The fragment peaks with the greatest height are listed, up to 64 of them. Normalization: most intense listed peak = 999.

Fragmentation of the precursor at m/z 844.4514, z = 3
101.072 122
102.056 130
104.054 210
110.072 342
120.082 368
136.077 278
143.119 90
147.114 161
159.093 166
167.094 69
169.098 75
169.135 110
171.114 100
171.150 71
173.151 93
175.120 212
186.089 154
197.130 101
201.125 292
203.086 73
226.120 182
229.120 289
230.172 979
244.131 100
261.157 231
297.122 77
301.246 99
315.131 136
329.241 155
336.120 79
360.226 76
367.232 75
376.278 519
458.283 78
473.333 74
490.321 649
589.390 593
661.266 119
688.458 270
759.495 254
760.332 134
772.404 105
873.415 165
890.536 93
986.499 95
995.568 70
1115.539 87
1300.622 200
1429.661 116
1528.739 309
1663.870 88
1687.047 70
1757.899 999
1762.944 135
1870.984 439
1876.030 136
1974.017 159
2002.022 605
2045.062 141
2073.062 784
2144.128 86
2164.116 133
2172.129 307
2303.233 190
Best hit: VEGQELLVMREEDIMAVVNK[TMT6plex] (near certain, 99%)
Modified residues: a TMT 6/10/11-plex tag on K20 | Molecular formula: C106[13C]4H188N27[15N]O35S2 | Calculated mass: 2530.3338 Da | Share of listed intensity explained: 39% | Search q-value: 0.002 | Source protein: Co-chaperonin GroES (groES, Q0KDR8) | Organism: Cupriavidus necator | Neutral mass: 2530.332 Da
Identified fragments:
m/z 230.172: cleaved tag
m/z 490.321: y2
m/z 589.390: y3
m/z 376.278: y1
m/z 1528.739: b13
m/z 201.125: a2
m/z 229.120: b2
m/z 688.458: y4
m/z 759.495: y5
m/z 104.054: immonium M
m/z 2303.233: y18
m/z 315.131: internal-EGQ
m/z 1876.030: y14
m/z 1762.944: y13
m/z 102.056: immonium E
m/z 101.072: immonium Q
m/z 890.536: y6
m/z 1663.870: y12
m/z 297.122: internal-EGQ-H2O

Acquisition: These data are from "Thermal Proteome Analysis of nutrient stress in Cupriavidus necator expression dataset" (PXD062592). The sample analysed here came from Cupriavidus necator H16. Conditions of this sample: strain: H16; material: cells. The enzyme used for digestion was trypsin. The data come from Q Exactive. Fragments with a clear isotope pattern were recalculated as singly charged ions.